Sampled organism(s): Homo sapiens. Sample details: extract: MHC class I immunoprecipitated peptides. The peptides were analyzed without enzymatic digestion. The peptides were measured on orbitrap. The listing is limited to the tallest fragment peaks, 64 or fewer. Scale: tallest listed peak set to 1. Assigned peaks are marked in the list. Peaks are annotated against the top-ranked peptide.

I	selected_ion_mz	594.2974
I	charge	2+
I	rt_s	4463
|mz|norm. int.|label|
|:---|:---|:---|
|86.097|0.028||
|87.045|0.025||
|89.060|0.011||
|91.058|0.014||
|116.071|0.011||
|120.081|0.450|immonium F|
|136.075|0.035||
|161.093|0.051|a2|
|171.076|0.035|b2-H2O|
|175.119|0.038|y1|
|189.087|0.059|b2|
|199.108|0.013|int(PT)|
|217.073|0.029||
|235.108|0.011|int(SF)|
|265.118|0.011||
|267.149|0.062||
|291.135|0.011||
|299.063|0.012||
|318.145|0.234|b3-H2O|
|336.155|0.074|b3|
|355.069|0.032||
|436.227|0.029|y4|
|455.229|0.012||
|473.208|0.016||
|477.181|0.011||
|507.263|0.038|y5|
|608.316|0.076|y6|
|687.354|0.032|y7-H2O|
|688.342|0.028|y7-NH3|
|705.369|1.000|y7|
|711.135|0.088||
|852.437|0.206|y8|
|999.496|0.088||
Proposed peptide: TSFFPTAGGFR (near certain)
PTMs: none | Precursor mass error: +2.6 ppm | Precursor neutral mass: 1186.580 Da